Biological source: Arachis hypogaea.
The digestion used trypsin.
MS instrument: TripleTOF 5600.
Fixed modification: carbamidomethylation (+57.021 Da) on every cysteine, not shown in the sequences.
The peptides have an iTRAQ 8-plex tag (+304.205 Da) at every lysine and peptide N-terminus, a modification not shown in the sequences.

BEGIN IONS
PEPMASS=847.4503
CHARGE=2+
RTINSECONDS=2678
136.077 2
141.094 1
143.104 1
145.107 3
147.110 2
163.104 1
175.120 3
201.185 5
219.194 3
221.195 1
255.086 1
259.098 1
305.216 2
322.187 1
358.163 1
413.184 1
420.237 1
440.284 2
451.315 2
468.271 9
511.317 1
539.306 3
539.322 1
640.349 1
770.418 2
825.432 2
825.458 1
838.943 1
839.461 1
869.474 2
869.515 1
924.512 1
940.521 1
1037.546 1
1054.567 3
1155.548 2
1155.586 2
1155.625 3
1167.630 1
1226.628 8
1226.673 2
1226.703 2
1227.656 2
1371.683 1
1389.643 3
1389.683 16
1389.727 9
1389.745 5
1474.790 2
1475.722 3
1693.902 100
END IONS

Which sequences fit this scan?
YATNAVTSFIFR
Probability correct: 0.99

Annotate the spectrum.
- 468.271: b(1)
- 175.120: y(1)
- 1054.567: y(9)
- 539.306: b(2)
- 1155.625: y(10)
- 1226.673: y(11)
- 136.077: immonium Y
- 440.284: a(1)
- 825.432: b(5)
- 770.418: y(6)
- 869.474: y(7)
- 924.512: b(6)
- 838.943: precursor-NH3++
- 511.317: a(2)
- 640.349: b(3)
- 940.521: y(8)
- 1037.546: y(9)-NH3
- 322.187: y(2)

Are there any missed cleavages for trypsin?
The peptide contains none.

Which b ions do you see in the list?
b1, b2, b3, b5 and b6.

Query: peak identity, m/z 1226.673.
The signal at m/z 1226.673 corresponds to y(11), namely the last 11 residues (ATNAVTSFIFR), charge 1+.

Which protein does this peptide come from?
Aspartyl aminopeptidase (Ahy_B01g054211, A0A445ATI1), residues 389 to 400 (not unique: other genes encoding it, 1).